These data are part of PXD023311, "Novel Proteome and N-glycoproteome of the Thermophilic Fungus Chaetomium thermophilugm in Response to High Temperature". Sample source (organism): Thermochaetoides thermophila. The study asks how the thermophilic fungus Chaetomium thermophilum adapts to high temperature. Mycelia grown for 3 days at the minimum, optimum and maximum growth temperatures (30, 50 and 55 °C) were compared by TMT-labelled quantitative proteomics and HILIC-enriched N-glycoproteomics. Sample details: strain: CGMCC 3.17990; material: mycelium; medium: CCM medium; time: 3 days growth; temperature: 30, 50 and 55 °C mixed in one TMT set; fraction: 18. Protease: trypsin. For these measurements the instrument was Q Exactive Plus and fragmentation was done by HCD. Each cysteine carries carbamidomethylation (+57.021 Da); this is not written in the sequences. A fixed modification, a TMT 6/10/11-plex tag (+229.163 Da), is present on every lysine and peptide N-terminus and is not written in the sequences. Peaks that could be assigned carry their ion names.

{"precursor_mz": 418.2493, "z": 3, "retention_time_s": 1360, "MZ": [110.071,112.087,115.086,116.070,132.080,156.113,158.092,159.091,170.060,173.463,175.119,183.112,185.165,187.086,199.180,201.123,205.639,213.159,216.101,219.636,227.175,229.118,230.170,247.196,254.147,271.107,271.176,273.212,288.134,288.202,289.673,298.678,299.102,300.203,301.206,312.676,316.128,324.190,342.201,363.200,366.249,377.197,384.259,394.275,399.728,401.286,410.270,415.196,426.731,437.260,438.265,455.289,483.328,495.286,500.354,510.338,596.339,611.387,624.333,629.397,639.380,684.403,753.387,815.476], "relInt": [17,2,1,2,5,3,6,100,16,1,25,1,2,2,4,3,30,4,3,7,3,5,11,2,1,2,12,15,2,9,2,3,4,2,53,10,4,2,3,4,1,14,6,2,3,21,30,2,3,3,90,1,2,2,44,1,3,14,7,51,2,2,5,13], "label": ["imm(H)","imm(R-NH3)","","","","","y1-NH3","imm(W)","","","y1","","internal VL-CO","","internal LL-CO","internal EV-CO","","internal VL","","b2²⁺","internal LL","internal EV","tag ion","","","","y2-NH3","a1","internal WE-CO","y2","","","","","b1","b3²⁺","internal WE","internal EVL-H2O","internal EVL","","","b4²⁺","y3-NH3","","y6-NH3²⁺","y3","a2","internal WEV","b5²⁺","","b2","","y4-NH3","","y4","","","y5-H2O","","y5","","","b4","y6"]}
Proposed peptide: AHWEVLLR
Match confidence: very high
PTMs: only the fixed ones | Molecular formula: C56[13C]4H94N15[15N]O13 | Monoisotopic mass: 1251.7291 Da | Precursor error: -2.4 ppm | Bonds covered: 7 of 7 | Order not fixed by the main ion series: none